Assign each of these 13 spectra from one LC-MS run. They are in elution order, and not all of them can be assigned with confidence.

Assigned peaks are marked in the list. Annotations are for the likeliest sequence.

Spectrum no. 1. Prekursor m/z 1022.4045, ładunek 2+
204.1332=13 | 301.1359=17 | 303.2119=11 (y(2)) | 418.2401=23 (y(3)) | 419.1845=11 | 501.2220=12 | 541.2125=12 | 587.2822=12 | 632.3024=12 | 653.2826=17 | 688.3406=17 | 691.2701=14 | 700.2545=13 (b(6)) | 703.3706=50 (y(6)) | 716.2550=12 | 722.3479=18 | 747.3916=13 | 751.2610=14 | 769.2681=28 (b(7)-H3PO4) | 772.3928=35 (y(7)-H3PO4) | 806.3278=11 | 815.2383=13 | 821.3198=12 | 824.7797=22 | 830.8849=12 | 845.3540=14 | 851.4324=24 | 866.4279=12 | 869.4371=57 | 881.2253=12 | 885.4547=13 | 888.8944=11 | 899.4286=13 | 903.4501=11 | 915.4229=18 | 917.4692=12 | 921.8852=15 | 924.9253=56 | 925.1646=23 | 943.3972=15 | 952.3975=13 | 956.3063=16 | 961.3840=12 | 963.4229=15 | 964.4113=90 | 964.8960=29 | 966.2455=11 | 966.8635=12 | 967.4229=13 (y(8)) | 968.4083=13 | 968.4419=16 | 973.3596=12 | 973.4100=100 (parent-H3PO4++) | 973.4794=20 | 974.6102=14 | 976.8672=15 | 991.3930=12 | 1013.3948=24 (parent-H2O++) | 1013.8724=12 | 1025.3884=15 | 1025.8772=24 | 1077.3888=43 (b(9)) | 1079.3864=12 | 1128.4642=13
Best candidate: T[Phospho]SSKESS[Phospho]PIPS[Phospho]PTSDRK
Confidence in the match: 0.30
Competing matches: TSSKES[Phospho]S[Phospho]PIPS[Phospho]PTSDRK 0.15; TSS[Phospho]KESS[Phospho]PIPS[Phospho]PTSDRK 0.10; TS[Phospho]SKESS[Phospho]PIPS[Phospho]PTSDRK 0.05
The fragments leave the site open.

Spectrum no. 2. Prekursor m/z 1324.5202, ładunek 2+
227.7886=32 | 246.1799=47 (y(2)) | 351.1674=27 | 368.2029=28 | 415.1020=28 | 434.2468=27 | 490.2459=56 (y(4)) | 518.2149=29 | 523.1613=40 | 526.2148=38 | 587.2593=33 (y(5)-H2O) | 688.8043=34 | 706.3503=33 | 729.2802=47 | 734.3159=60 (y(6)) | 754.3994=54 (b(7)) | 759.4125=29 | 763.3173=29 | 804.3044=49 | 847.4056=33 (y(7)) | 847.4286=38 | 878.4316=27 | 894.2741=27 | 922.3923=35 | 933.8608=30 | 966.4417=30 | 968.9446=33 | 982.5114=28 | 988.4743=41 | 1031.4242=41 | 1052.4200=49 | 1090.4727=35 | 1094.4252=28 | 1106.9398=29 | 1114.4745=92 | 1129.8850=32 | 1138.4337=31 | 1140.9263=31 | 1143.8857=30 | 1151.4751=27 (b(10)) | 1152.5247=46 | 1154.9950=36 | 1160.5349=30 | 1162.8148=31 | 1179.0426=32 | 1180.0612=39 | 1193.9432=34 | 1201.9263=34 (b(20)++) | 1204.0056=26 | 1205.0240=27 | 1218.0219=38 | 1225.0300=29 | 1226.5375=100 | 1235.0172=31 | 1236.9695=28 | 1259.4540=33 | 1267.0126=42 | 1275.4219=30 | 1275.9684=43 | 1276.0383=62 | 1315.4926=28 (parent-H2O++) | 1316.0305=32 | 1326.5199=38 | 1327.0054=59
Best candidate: KPDGVKES[Phospho]TES[Phospho]S[Phospho]NTTIEDEDVK
Confidence in the match: 0.15
Competing matches: KPDGVKEST[Phospho]ES[Phospho]S[Phospho]NTTIEDEDVK 0.05; KPDGVKES[Phospho]TES[Phospho]SNT[Phospho]TIEDEDVK 0.05; KPDGVKESTES[Phospho]S[Phospho]NTT[Phospho]IEDEDVK 0.05
The fragments leave the site open.

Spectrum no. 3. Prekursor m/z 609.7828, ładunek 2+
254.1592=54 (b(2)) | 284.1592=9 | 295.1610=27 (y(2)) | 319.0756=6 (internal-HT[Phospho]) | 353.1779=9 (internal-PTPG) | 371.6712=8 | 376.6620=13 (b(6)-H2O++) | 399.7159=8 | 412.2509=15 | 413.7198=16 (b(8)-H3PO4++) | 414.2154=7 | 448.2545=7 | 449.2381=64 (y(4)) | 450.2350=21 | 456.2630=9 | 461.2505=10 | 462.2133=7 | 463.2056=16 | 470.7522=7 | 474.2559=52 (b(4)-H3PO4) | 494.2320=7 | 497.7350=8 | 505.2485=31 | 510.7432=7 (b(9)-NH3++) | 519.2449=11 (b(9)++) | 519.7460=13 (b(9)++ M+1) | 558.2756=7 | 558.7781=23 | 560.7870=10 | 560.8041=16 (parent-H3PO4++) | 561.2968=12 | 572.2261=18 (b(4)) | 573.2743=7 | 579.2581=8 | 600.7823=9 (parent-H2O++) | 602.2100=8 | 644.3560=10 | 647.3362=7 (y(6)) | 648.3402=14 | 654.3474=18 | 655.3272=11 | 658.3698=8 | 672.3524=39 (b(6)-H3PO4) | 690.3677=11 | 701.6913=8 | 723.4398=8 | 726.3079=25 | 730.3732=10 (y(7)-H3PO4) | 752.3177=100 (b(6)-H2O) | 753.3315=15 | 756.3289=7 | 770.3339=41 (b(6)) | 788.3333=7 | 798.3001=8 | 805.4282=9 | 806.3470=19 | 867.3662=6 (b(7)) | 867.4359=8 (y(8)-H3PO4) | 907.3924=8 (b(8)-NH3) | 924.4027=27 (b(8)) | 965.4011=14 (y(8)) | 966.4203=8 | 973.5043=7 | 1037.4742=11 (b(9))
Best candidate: RPHT[Phospho]PTPGIY
Confidence in the match: 0.98
Precursor mass error: -6.9 ppm; Protein: Transformer-2 protein homolog beta (TRA2B, P62995); Protein's organism: Homo sapiens; Residues the ladder does not order: R1-P2, H3-T4, P5-T6

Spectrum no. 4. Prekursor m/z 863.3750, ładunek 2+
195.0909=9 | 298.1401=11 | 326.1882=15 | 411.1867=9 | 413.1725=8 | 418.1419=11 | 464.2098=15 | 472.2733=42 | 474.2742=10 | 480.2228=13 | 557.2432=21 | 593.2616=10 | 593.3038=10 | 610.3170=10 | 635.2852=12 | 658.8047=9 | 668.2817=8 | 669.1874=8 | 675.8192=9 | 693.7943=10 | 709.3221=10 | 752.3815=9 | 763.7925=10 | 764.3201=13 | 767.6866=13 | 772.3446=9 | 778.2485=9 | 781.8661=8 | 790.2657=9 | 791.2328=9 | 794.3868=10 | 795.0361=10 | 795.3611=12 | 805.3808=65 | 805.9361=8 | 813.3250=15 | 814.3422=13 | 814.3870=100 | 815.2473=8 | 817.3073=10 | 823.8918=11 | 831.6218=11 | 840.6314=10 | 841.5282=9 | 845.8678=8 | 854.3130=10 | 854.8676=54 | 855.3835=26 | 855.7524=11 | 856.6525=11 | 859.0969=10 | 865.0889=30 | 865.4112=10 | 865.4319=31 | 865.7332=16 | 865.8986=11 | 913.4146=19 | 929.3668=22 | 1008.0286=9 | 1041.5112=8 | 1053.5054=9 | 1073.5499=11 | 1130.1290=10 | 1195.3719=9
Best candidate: no peptide assigned

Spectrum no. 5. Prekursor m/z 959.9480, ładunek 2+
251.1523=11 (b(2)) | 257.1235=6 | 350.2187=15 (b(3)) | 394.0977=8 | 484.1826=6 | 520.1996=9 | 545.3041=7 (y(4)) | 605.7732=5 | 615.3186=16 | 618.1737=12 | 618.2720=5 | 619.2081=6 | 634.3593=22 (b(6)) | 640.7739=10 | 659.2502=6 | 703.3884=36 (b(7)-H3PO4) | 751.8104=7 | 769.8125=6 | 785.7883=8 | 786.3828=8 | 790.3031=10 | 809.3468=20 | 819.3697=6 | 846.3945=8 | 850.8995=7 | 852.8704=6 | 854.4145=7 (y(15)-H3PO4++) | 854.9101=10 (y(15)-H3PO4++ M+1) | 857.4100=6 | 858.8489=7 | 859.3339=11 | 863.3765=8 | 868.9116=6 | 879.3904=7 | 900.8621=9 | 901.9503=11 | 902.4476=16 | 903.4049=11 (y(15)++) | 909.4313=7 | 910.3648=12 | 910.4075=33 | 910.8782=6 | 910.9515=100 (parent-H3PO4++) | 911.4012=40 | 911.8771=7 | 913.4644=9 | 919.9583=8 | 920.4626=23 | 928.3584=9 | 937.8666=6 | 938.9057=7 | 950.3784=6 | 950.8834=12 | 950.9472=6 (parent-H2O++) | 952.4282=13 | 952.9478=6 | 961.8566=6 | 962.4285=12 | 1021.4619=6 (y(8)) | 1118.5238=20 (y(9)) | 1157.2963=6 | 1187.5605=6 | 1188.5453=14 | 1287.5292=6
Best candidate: LHVGNIS[Phospho]PTC[Carbamidomethyl]TNQELR
Confidence in the match: 0.80

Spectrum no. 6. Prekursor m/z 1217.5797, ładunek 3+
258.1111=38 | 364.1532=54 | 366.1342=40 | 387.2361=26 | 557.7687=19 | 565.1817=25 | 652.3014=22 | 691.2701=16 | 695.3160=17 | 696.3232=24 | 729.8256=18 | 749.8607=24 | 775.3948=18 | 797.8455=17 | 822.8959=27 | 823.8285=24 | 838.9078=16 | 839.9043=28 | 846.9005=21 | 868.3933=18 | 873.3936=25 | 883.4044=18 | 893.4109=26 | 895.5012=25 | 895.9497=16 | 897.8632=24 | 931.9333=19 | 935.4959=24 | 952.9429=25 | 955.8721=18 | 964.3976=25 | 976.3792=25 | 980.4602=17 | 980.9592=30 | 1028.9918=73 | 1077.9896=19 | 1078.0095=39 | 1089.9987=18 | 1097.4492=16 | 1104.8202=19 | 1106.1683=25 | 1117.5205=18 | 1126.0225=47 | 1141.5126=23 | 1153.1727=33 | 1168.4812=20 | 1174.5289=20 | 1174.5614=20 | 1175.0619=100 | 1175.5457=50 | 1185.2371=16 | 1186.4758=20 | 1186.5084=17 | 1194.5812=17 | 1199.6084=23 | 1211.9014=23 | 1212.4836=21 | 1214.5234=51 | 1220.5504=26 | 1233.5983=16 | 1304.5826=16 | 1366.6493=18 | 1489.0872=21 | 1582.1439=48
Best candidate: no confident match

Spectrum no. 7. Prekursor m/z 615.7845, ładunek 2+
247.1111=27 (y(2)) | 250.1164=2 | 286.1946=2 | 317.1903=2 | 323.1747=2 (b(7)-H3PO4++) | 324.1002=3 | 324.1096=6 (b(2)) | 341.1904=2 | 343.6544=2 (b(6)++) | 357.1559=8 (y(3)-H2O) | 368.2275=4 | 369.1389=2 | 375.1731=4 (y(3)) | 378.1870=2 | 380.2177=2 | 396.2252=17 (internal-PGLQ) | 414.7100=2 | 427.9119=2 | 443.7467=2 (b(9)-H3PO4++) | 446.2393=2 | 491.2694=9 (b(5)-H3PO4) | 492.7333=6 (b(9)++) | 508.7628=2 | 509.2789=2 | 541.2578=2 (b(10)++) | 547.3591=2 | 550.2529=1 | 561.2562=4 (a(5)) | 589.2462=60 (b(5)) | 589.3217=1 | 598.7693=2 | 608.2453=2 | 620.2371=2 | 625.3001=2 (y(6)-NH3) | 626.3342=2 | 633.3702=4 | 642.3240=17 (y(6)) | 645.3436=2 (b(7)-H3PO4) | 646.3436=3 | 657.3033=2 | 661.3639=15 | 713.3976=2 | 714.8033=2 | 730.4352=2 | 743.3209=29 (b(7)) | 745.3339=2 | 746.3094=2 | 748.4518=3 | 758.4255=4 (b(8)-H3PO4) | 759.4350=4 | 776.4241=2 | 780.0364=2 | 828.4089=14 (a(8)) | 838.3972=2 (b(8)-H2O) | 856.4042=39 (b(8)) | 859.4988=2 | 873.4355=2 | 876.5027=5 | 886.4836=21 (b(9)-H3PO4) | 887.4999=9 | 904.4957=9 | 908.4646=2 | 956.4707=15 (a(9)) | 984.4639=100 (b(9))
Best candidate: RS[Phospho]PPAPGLQPM
Confidence in the match: 0.99
Precursor mass error: -6.8 ppm; Protein: Fos-related antigen 2 (FOSL2, P15408); Protein's organism: Homo sapiens; Residues the ladder does not order: R1-S2, P3-A5

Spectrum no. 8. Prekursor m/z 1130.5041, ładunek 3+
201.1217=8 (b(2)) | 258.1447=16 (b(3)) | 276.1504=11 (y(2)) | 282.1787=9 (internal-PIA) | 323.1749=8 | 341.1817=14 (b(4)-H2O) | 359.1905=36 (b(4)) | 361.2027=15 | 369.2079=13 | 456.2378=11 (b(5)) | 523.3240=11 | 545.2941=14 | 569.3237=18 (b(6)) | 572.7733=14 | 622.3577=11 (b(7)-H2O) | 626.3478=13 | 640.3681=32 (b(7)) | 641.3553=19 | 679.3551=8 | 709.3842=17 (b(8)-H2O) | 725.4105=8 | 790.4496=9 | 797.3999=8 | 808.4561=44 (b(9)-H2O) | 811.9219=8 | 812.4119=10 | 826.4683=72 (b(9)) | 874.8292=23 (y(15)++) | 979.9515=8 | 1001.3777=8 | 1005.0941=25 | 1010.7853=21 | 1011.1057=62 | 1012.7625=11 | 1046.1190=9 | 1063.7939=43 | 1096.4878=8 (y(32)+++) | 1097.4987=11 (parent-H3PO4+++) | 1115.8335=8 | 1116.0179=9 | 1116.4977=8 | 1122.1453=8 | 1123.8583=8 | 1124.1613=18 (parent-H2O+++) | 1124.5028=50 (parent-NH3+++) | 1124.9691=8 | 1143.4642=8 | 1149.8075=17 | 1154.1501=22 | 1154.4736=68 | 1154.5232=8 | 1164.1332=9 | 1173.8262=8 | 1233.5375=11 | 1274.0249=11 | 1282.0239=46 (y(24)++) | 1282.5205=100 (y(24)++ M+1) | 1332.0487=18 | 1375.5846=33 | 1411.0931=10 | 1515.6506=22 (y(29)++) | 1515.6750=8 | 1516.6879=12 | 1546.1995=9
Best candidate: TVGTPIASVPGSTNTGTVPGSEKDSDS[Phospho]METEEK via the M+1 peak
Confidence in the match: 0.40
Competing matches: TVGTPIASVPGSTNTGTVPGSEKDS[Phospho]DSMETEEK via the M+1 peak 0.20; TVGTPIASVPGSTNTGTVPGSEKDSDSMET[Phospho]EEK via the M+1 peak 0.15; TVGTPIASVPGSTN[Deamidated]TGTVPGSEKDSDS[Phospho]METEEK 0.05
Protein: 26S proteasome non-ATPase regulatory subunit 1 (PSMD1, Q99460); Protein's organism: Homo sapiens

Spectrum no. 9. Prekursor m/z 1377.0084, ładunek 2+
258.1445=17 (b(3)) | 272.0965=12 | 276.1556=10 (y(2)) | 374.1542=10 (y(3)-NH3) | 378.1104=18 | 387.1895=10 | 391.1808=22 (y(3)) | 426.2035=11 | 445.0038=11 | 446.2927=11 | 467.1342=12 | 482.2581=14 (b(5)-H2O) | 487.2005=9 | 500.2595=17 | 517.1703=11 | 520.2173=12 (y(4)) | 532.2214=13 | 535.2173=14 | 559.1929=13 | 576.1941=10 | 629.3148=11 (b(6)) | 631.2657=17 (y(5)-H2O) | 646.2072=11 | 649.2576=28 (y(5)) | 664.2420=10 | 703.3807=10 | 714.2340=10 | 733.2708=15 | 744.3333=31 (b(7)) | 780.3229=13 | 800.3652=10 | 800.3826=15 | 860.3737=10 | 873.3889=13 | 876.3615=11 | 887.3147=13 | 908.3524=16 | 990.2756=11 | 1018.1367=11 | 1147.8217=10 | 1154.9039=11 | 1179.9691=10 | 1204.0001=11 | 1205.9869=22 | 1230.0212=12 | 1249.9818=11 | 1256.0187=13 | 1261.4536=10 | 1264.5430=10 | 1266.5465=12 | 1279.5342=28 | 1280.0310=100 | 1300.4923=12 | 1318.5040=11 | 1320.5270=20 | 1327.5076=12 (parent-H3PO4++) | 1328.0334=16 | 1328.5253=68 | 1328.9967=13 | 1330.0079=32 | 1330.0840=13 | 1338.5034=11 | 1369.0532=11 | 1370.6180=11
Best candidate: VSALEEDMDDVESS[Phospho]EEEEEEDEK via the M+1 peak
Confidence in the match: 0.45
Competing matches: VSALEEDMDDVES[Phospho]SEEEEEEDEK via the M+1 peak 0.40
The fragments leave the site open.
Protein: Pre-mRNA-splicing factor 38A (PRPF38A, Q8NAV1); Protein's organism: Homo sapiens

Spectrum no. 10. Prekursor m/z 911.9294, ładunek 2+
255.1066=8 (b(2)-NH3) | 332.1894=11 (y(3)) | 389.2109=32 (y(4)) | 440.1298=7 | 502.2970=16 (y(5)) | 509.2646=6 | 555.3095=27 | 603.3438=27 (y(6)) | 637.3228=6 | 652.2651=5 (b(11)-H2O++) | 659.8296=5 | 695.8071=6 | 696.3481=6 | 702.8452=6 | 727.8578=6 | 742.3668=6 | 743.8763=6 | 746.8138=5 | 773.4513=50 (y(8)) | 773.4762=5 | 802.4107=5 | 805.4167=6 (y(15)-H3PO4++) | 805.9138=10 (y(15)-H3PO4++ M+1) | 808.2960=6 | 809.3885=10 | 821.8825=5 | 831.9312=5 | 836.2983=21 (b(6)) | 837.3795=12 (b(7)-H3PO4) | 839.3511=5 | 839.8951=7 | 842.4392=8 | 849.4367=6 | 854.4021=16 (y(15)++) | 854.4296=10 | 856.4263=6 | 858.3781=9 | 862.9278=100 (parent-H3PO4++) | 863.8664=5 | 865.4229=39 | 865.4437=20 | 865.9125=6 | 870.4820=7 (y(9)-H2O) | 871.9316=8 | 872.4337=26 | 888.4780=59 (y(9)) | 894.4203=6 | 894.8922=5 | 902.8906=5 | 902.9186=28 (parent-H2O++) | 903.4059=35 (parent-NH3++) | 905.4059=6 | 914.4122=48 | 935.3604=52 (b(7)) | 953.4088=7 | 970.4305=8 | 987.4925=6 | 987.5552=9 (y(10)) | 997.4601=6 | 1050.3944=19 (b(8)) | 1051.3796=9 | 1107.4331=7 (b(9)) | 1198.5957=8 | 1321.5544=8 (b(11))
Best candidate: DRS[Phospho]SFYVN[Deamidated]GLTLGGQK
Confidence in the match: 0.90
Precursor mass error: +7.9 ppm; Protein: Profilin-1 (PFN1, P07737); Protein's organism: Homo sapiens; Residues the ladder does not order: R2-Y6, G14-K16

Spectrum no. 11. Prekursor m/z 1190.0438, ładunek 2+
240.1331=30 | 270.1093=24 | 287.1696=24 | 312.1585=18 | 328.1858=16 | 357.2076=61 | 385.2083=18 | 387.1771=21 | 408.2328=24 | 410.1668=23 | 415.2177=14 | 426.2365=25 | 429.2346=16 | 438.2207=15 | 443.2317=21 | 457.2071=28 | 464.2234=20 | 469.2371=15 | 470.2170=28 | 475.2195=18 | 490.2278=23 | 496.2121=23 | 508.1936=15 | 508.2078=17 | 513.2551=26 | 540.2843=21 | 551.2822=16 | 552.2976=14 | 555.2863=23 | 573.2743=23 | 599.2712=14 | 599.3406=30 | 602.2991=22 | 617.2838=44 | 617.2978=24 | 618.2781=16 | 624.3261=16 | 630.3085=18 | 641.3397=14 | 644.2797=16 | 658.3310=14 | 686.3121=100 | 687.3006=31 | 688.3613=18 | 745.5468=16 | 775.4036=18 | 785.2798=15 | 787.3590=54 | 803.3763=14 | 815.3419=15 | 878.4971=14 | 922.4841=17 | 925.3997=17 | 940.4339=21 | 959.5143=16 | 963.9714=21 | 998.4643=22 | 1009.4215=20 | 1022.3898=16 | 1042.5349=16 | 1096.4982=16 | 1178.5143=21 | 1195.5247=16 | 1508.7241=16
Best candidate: unknown

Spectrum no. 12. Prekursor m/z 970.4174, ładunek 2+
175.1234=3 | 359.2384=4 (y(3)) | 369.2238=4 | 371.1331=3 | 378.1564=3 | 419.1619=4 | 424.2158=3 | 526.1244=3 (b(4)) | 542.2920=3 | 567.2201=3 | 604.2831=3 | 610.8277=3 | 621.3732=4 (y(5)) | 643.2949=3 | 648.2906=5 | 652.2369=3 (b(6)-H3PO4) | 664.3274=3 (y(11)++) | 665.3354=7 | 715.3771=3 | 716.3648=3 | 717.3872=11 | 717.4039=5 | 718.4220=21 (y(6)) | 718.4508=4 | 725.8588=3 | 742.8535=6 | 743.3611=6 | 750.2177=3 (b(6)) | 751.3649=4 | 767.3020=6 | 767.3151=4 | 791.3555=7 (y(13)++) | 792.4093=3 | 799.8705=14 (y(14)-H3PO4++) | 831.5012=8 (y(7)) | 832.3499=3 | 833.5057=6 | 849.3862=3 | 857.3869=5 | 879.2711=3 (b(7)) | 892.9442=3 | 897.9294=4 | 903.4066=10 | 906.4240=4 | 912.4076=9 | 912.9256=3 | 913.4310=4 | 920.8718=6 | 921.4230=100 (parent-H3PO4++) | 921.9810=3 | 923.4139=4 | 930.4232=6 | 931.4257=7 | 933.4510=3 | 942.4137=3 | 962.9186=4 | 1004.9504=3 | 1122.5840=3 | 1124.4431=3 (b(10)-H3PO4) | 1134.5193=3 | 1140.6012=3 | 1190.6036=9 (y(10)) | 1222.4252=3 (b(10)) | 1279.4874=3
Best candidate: GWDS[Phospho]SHEDDLPVYLAR
Confidence in the match: 0.75
Competing matches: GWDSS[Phospho]HEDDLPVYLAR 0.20
The fragments leave the site open.
Protein: Isoform LCRMP-4 of Dihydropyrimidinase-related protein 3 (DPYSL3, Q14195-2); Protein's organism: Homo sapiens

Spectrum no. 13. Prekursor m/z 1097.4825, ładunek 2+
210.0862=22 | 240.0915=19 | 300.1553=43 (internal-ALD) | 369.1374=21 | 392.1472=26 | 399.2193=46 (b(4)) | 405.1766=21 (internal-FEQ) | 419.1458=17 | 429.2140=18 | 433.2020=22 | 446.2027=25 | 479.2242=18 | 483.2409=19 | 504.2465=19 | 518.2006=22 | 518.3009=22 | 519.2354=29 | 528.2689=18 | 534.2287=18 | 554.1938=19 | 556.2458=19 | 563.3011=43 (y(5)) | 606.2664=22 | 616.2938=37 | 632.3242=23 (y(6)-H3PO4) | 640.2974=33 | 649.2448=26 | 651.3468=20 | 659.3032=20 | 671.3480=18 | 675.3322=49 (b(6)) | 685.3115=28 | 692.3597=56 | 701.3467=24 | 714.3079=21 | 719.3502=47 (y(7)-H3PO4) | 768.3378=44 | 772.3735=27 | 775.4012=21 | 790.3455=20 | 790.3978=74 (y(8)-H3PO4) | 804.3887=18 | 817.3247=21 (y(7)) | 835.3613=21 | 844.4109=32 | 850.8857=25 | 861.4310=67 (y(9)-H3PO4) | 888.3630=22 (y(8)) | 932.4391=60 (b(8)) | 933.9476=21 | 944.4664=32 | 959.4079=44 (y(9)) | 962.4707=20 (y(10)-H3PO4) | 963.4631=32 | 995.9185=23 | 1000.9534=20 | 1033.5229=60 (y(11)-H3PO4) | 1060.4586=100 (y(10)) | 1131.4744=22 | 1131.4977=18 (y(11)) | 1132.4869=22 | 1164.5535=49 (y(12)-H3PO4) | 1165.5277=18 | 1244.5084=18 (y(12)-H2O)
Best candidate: VALDFEQEMATAASS[Phospho]SSLEK
Confidence in the match: 0.65
Competing matches: VALDFEQEMATAASSSS[Phospho]LEK 0.20; VALDFEQEMATAASSS[Phospho]SLEK 0.10
The fragments leave the site open.

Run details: Species: Homo sapiens. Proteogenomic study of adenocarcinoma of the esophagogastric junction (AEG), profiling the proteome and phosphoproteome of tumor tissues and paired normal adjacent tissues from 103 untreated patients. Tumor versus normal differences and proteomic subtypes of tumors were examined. Proteins were subjected to digestion with trypsin. Spectra from autoflex.